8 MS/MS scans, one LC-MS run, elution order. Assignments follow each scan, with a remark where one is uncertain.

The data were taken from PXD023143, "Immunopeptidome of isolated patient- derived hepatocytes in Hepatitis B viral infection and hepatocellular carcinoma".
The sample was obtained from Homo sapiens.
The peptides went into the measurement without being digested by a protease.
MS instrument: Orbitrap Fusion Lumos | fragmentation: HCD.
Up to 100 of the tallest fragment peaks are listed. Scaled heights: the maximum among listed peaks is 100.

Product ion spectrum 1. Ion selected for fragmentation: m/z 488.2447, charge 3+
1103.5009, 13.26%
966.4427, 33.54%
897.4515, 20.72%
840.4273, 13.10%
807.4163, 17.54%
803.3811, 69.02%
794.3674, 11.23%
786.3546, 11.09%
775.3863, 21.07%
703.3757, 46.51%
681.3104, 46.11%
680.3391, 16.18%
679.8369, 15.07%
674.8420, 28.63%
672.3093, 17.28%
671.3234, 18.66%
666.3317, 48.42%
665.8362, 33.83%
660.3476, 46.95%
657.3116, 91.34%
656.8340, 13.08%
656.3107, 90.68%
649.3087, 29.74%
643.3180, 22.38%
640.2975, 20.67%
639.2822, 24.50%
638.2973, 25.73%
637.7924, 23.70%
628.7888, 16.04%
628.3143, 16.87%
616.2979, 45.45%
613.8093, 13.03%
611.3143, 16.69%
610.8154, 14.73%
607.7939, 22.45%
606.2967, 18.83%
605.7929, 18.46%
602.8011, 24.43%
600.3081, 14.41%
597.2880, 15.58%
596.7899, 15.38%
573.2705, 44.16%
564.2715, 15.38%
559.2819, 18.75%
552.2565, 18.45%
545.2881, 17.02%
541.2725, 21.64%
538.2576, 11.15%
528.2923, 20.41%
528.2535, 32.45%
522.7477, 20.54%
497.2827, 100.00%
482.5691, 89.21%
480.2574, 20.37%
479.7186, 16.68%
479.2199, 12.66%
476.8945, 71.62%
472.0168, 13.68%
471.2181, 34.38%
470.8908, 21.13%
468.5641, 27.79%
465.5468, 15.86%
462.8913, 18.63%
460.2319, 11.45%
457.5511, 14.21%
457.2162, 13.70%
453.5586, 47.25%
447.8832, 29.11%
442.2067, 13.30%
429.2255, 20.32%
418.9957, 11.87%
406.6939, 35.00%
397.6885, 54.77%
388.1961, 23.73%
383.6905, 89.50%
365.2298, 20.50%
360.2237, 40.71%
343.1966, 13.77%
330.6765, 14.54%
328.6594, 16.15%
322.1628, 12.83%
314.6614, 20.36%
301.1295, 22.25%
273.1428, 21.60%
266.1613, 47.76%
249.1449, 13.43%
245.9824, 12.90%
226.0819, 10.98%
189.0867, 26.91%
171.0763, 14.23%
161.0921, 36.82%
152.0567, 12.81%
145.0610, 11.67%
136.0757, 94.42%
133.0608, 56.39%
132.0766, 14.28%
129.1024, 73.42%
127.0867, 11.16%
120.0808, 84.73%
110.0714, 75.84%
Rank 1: NQREQFYHKVN
Est. probability: 0.99
Mods: none | Formula: C64H95N21O19 | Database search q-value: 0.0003 | Source protein: Hydroxymethylglutaryl-CoA synthase, mitochondrial (HMGCS2, P54868)
Peak identities: y1 = 133.0608 | y3 = 360.2237 | y4 = 497.2827 | y4++ = 249.1449 | y5 = 660.3476 | y5++ = 330.6765 | y6 = 807.4163 | y9++ = 610.8154 | y10++ = 674.8420 | b4 = 528.2535 | b5 = 656.3107 | b5++ = 328.6594 | b6 = 803.3811 | b7 = 966.4427 | b8 = 1103.5009 | b8++ = 552.2565 | b9++ = 616.2979 | b10++ = 665.8362 | y3-NH3 = 343.1966 | y4-NH3 = 480.2574 | y5-NH3 = 643.3180 | y5-NH3++ = 322.1628 | y10-NH3++ = 666.3317 | b2-NH3 = 226.0819 | b5-H2O = 638.2973 | b5-NH3 = 639.2822 | b6-NH3 = 786.3546 | b9-NH3++ = 607.7939 | b10-H2O++ = 656.8340 | a5 = 628.3143 | a6 = 775.3863 | prec-NH3+++ = 482.5691 | internal HK = 266.1613 | internal YH = 301.1295 | internal HKV = 365.2298 | internal YHK = 429.2255 | internal YHKV = 528.2923 | imm H = 110.0714 | imm F = 120.0808 | imm Y = 136.0757 | y9++ M+1 = 611.3143

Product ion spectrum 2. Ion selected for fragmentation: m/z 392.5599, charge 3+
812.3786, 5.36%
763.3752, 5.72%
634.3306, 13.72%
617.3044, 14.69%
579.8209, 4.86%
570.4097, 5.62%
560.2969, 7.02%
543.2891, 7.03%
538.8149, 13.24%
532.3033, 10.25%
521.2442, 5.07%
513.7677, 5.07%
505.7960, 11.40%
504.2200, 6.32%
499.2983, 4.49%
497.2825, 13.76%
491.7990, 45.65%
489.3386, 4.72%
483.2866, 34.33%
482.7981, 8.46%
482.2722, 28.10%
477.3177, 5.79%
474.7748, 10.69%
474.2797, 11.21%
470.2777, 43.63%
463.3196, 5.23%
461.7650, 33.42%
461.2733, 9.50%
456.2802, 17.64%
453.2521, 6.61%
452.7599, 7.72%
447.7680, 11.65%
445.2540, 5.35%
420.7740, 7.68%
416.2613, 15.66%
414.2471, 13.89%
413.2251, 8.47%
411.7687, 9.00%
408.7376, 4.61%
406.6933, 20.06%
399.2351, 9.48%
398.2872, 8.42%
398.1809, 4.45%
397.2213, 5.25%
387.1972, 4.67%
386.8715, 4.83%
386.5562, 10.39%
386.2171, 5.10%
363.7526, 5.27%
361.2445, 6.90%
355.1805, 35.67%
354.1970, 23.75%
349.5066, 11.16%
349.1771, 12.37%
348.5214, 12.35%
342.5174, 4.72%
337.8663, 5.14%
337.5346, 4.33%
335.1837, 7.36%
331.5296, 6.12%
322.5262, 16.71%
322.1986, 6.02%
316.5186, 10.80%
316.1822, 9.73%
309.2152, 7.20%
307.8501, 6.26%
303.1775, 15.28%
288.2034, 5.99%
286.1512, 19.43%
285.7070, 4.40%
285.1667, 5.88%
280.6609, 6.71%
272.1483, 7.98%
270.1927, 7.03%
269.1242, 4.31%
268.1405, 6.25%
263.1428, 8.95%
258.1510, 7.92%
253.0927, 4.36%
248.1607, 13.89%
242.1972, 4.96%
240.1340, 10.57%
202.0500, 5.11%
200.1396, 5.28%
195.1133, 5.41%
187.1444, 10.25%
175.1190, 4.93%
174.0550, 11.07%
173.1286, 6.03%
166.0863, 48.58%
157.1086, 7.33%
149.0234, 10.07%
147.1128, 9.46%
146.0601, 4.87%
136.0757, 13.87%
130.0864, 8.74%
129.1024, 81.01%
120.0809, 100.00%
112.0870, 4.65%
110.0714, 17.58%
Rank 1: QQRKRLEAF
Est. probability: 0.60
Also possible: another sequence or form (0.40)
Peak identities: y1 = 166.0863 | b3 = 413.2251 | b7++ = 470.2777 | b8++ = 505.7960 | b7-H2O++ = 461.2733 | b7-NH3++ = 461.7650 | b8-NH3++ = 497.2825 | prec-H2O+++ = 386.5562 | internal KRL = 398.2872 | internal RLE = 399.2351 | imm R-NH3 = 112.0870 | imm F = 120.0809

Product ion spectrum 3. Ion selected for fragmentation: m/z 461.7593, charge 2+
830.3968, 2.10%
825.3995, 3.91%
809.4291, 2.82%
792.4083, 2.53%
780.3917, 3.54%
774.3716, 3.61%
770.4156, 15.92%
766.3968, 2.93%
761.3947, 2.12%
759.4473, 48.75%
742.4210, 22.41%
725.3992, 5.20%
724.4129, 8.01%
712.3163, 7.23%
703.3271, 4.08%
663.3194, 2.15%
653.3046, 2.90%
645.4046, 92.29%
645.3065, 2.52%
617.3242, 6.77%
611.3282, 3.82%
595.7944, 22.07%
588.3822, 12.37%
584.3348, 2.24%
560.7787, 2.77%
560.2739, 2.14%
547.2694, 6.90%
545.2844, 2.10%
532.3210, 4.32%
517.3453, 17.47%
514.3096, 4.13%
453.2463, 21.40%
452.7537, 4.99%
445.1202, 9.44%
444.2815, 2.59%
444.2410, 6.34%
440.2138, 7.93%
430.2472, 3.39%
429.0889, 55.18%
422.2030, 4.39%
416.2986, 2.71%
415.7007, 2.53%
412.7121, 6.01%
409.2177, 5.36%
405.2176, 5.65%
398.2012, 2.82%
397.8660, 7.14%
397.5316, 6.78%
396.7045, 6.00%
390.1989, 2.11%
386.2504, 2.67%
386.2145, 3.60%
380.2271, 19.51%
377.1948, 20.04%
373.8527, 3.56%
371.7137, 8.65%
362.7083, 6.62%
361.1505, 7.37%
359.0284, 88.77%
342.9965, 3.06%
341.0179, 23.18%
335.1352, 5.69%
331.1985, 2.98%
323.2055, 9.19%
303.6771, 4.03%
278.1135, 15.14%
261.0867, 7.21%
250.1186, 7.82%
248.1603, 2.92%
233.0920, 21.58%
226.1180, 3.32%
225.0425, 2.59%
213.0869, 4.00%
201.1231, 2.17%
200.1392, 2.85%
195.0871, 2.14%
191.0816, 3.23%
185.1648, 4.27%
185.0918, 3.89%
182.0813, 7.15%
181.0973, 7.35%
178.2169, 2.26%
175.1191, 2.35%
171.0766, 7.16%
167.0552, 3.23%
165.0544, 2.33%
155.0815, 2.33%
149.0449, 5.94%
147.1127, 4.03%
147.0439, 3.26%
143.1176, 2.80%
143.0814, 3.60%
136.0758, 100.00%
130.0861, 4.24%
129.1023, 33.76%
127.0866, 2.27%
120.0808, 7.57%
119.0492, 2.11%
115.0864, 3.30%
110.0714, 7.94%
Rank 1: YNGATRKL
Est. probability: 0.99
Mods: none | Formula: C40H67N13O12 | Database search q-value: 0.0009 | Source protein: DnaJ homolog subfamily A member 1 (DNAJA1, P31689)
Peak identities: y3 = 416.2986 | y4 = 517.3453 | y5 = 588.3822 | y6 = 645.4046 | y6++ = 323.2055 | y7 = 759.4473 | y7++ = 380.2271 | b2 = 278.1135 | b3 = 335.1352 | b6 = 663.3194 | y7-NH3 = 742.4210 | y7-NH3++ = 371.7137 | b2-NH3 = 261.0867 | b6-H2O = 645.3065 | a2 = 250.1186 | prec-H2O++ = 452.7537 | prec-NH3++ = 453.2463 | internal GATR = 386.2145 | internal TRK = 386.2504 | imm Y = 136.0758

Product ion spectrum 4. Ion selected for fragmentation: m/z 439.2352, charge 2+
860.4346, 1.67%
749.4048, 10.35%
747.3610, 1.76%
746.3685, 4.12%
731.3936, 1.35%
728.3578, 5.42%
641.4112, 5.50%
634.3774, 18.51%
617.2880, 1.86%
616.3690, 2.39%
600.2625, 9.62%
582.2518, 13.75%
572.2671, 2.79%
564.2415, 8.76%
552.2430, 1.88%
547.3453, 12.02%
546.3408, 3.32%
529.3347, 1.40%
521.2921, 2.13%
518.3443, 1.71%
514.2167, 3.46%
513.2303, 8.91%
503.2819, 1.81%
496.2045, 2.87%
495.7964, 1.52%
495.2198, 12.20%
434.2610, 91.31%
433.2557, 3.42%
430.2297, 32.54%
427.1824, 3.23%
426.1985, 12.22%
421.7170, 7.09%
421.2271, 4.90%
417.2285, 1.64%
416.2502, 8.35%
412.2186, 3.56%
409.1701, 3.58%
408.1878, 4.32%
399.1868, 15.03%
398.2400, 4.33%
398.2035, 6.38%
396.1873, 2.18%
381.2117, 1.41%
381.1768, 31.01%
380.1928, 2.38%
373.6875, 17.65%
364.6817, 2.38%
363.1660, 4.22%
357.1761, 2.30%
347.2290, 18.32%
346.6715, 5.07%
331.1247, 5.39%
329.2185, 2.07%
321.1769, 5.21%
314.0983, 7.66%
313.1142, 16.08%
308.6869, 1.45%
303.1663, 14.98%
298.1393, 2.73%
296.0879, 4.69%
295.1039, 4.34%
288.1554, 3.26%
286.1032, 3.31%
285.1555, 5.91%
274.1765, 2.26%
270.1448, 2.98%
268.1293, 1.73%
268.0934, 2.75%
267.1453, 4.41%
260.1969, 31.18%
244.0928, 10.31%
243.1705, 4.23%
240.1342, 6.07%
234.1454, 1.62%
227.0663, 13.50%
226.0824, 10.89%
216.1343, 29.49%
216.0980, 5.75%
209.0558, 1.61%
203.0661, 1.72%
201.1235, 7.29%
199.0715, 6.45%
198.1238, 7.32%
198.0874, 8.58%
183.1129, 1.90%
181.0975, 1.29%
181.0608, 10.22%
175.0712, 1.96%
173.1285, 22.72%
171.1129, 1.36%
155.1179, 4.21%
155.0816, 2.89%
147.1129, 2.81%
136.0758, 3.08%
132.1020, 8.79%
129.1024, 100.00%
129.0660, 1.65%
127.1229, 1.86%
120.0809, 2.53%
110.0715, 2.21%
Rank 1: QDSISSKL
Est. probability: 0.80
Also possible: QDSISSKI (0.20)
These differ only by I and L, which have the same mass.
Peak identities under the best match: y1 = 132.1020 | y2 = 260.1969 | y3 = 347.2290 | y4 = 434.2610 | y5 = 547.3453 | y5++ = 274.1765 | y6 = 634.3774 | y7 = 749.4048 | b2 = 244.0928 | b3 = 331.1247 | b7 = 746.3685 | b7++ = 373.6875 | y2-NH3 = 243.1705 | y3-H2O = 329.2185 | y4-H2O = 416.2502 | y5-H2O = 529.3347 | y6-H2O = 616.3690 | y6-H2O++ = 308.6869 | y7-H2O = 731.3936 | b2-H2O = 226.0824 | b2-NH3 = 227.0663 | b3-H2O = 313.1142 | b3-NH3 = 314.0983 | b4-H2O = 426.1985 | b4-NH3 = 427.1824 | b5-H2O = 513.2303 | b5-NH3 = 514.2167 | b6-H2O = 600.2625 | b7-H2O = 728.3578 | b7-H2O++ = 364.6817 | a2 = 216.0980 | prec-H2O++ = 430.2297 | internal SI-CO = 173.1285 | internal SS = 175.0712 | internal SI-H2O = 183.1129 | internal SK-H2O = 198.1238 | internal SI = 201.1235 | internal DS = 203.0661 | internal SK = 216.1343 | internal SIS-H2O = 270.1448 | internal SSK-H2O = 285.1555 | internal SIS = 288.1554 | internal SSK = 303.1663

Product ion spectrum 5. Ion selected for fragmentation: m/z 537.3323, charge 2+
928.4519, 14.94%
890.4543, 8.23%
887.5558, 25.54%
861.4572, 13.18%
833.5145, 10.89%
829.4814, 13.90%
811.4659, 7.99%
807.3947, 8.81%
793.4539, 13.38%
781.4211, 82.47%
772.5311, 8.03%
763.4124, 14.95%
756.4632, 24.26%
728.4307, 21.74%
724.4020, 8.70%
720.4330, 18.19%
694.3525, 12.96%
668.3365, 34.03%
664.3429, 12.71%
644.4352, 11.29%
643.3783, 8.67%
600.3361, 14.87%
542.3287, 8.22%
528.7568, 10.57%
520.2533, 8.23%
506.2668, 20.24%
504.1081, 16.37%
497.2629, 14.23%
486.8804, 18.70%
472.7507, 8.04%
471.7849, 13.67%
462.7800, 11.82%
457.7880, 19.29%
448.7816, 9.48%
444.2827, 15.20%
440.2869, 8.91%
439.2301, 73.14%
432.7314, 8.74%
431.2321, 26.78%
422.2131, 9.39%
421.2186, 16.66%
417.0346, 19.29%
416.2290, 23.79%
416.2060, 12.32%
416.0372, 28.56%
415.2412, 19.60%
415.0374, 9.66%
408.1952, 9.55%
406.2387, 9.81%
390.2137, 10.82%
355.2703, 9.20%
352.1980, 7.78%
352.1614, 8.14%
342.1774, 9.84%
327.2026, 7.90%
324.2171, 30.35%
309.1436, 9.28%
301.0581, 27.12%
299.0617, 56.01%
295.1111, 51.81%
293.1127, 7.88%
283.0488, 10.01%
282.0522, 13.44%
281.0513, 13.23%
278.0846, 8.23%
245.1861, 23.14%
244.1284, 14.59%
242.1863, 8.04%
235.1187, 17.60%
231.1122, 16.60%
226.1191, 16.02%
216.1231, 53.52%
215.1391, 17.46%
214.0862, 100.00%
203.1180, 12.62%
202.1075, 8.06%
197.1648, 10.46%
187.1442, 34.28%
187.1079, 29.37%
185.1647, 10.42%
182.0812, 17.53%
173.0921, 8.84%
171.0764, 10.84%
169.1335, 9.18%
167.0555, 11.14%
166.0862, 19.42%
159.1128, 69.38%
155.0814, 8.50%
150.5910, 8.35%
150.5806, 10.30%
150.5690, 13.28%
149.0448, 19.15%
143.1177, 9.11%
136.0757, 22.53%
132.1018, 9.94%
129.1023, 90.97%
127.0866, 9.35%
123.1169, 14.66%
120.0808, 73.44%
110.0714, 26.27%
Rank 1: SVDKGLKTIL
Est. probability: 0.99
Mods: none | Formula: C48H88N12O15 | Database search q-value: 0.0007 | Source protein: Trifunctional enzyme subunit alpha, mitochondrial (HADHA, P40939)
Peak identities: y1 = 132.1018 | y2 = 245.1861 | y6 = 644.4352 | y7 = 772.5311 | y8 = 887.5558 | y8++ = 444.2827 | b2 = 187.1079 | b5++ = 244.1284 | b6 = 600.3361 | b7 = 728.4307 | b8 = 829.4814 | b8++ = 415.2412 | b9++ = 471.7849 | b8-H2O = 811.4659 | b8-H2O++ = 406.2387 | b9-H2O++ = 462.7800 | a2 = 159.1128

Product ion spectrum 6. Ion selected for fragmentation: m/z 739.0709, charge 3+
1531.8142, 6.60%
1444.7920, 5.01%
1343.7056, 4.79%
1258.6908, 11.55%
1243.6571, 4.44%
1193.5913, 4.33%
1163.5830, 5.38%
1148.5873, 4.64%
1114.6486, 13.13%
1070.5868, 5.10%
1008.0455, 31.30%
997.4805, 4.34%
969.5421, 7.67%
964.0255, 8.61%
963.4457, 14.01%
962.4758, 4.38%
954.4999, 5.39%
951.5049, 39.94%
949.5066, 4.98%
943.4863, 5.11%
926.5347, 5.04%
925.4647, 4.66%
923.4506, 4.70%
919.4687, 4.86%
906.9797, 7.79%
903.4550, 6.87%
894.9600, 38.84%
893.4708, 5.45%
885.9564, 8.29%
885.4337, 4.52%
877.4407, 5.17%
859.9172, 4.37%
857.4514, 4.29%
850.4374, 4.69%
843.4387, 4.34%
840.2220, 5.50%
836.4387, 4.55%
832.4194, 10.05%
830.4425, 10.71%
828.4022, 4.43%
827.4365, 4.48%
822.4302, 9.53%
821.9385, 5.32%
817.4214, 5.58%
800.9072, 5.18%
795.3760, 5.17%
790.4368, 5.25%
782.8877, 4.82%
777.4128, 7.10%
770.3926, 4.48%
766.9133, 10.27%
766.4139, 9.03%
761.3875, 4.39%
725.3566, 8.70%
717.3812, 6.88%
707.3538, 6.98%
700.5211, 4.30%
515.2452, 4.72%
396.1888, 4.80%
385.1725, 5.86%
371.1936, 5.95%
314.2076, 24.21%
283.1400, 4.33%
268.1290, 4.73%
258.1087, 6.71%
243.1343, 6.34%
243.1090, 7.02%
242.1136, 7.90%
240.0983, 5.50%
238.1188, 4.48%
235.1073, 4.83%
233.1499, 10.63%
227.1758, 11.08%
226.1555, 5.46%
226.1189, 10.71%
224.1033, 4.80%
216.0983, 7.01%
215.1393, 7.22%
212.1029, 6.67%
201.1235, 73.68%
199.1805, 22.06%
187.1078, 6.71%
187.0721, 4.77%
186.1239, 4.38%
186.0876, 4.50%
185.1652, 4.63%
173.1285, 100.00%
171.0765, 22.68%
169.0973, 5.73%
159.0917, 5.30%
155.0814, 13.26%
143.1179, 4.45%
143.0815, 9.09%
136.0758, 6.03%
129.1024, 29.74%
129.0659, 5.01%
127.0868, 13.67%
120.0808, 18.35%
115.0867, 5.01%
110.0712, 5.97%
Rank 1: TVIIEQSWGSPKVTKDGVTVA
Est. probability: 0.90
Mods: none | Formula: C99H163N25O32 | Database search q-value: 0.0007 | Source protein: 60 kDa heat shock protein, mitochondrial (HSPD1, P10809)
Peak identities: y8 = 790.4368 | y11 = 1114.6486 | y13 = 1258.6908 | y14 = 1444.7920 | y15 = 1531.8142 | y15++ = 766.4139 | y16++ = 830.4425 | y17++ = 894.9600 | y18++ = 951.5049 | y19++ = 1008.0455 | b2 = 201.1235 | b3 = 314.2076 | y17-H2O++ = 885.9564 | a2 = 173.1285 | internal II-CO = 199.1805 | internal IE-CO = 215.1393 | internal QS = 216.0983 | internal GSP-H2O = 224.1033 | internal PK = 226.1555 | internal II = 227.1758 | internal EQ-H2O = 240.0983 | internal GSP = 242.1136 | internal IE = 243.1343 | internal EQ = 258.1087 | internal IEQ = 371.1936 | imm W = 159.0917 | y15++ M+1 = 766.9133

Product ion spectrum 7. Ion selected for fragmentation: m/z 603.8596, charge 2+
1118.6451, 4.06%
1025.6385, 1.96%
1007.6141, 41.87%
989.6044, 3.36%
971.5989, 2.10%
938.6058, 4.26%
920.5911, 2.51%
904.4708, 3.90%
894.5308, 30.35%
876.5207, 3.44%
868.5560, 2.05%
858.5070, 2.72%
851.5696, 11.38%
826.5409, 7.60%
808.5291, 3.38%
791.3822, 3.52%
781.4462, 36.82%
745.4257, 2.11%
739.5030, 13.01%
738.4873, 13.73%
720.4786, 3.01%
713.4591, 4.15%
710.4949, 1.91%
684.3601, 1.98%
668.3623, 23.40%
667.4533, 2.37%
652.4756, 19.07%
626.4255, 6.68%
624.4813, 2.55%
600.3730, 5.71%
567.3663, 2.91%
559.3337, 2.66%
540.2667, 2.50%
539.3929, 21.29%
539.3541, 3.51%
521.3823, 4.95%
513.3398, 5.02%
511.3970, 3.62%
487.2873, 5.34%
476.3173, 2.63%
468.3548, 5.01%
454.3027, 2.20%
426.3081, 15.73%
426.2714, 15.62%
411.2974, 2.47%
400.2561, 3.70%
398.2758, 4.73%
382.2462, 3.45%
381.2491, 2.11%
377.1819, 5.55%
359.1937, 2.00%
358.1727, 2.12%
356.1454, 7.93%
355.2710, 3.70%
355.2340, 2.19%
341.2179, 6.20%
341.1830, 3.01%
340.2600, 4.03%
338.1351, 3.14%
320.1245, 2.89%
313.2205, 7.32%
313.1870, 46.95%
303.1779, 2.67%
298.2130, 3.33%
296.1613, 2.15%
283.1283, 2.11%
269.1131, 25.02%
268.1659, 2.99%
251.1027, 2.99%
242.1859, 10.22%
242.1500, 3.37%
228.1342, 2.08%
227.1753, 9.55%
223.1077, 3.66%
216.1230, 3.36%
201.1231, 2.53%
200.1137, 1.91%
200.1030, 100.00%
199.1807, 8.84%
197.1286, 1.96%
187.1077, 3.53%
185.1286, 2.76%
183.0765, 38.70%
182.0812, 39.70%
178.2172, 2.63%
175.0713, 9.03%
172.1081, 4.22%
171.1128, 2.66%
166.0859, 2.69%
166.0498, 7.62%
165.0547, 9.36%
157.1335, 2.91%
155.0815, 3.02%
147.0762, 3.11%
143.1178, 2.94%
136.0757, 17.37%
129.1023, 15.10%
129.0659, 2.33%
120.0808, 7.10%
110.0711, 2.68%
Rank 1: AQLILKAISSY
Est. probability: 0.99
Mods: none | Formula: C56H95N13O16 | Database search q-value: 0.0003 | Source protein: Core histone macro-H2A.1 (MACROH2A1, O75367)
Peak identities: y1 = 182.0812 | y2 = 269.1131 | y3 = 356.1454 | y5 = 540.2667 | y6 = 668.3623 | y7 = 781.4462 | y8 = 894.5308 | y9 = 1007.6141 | b2 = 200.1030 | b3 = 313.1870 | b4 = 426.2714 | b5 = 539.3541 | b6 = 667.4533 | b7 = 738.4873 | b8 = 851.5696 | b9 = 938.6058 | b10 = 1025.6385 | y2-H2O = 251.1027 | y3-H2O = 338.1351 | y8-H2O = 876.5207 | y9-H2O = 989.6044 | y10-NH3 = 1118.6451 | y10-H2O++ = 559.3337 | b2-NH3 = 183.0765 | b3-NH3 = 296.1613 | b7-H2O = 720.4786 | b9-H2O = 920.5911 | a2 = 172.1081 | a4 = 398.2758 | a7 = 710.4949 | internal SS-CO = 147.0762 | internal AI-CO = 157.1335 | internal SS = 175.0713 | internal AI = 185.1286 | internal LI-CO = 199.1807 | internal IS = 201.1231 | internal LI = 227.1753 | internal QL = 242.1500 | internal LK = 242.1859 | internal LIL = 340.2600 | internal QLI = 355.2340 | internal ILK = 355.2710 | internal AISS = 359.1937 | internal KAIS = 400.2561 | internal ILKA = 426.3081 | internal LILK = 468.3548 | imm Y = 136.0757

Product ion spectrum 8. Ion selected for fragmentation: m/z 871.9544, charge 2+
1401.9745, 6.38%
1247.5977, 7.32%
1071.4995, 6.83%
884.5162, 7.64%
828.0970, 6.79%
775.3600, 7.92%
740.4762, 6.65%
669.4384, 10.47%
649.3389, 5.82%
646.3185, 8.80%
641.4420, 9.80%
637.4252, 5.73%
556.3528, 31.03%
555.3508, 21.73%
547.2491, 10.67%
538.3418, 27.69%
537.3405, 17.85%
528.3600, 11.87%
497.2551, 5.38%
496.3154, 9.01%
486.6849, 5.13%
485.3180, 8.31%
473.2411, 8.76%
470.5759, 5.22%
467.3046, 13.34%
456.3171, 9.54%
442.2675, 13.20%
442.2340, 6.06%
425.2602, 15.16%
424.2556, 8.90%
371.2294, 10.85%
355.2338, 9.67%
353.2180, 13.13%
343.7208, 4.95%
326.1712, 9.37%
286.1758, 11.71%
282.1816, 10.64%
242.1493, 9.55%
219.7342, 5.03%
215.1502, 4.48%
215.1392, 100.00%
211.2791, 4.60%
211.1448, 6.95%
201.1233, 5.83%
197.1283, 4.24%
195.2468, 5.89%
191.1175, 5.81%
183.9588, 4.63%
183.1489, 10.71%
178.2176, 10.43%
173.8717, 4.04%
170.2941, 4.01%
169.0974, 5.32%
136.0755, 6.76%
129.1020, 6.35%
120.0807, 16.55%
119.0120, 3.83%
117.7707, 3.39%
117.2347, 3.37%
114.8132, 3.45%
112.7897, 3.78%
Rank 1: AFADAAVEPIDFPIAPV
Est. probability: 0.90
Mods: none | Formula: C83H123N17O24 | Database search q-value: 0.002 | Source protein: Acetyl-CoA acetyltransferase, mitochondrial (ACAT1, P24752)
Peak identities: y2 = 215.1392 | y3 = 286.1758 | y5 = 496.3154 | b6 = 547.2491 | b7 = 646.3185 | b8 = 775.3600 | b12 = 1247.5977 | y2-H2O = 197.1283 | a2 = 191.1175 | internal AAV = 242.1493 | internal PIA = 282.1816 | internal VEP = 326.1712 | internal PIDF = 473.2411 | imm F = 120.0807